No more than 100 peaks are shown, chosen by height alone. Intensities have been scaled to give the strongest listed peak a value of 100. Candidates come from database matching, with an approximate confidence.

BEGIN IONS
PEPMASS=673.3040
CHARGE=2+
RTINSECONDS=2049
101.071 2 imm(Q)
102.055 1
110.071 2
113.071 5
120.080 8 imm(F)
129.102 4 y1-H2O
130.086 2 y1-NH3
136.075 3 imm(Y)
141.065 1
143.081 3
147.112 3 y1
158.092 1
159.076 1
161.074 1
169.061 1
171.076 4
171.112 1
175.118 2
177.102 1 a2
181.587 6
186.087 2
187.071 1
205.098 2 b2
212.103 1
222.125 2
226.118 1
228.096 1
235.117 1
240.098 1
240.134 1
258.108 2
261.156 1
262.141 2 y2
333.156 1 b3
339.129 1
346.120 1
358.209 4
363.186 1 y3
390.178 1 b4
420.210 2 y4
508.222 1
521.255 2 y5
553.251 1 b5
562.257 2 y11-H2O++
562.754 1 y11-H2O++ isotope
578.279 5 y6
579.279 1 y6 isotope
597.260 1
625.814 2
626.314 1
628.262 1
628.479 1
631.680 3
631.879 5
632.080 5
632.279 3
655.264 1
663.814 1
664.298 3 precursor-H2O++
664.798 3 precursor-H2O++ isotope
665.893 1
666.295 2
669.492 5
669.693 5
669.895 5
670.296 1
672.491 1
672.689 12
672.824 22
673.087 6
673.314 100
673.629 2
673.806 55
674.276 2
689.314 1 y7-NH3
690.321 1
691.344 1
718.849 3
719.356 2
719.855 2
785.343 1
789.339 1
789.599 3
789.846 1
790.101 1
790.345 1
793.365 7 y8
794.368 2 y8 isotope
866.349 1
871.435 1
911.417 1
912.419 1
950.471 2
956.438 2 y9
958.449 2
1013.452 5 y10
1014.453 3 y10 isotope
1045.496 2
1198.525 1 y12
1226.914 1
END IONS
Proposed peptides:
  FGQGYSQGTGTDK (confidence 0.99)
Mods: none | Theoretical neutral mass: 1344.5946 Da | Matched intensity: 18% | Bonds covered: 11 of 12 | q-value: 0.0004 | Protein: Saccharopine dehydrogenase-like oxidoreductase (SCCPDH, Q8NBX0) | Taxon: Homo sapiens | Measured neutral mass: 1344.593 Da | Termini: one end was not made by the enzyme

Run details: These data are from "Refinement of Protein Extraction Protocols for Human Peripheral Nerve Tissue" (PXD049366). The sample was sourced from Homo sapiens. The sample: material: sural nerve tissue, fresh frozen; extract: RIPA buffer then 8 M urea, Bullet Blender; dose: 10000 µg tissue. Digestion enzyme: trypsin. These are HCD spectra acquired on Orbitrap Eclipse.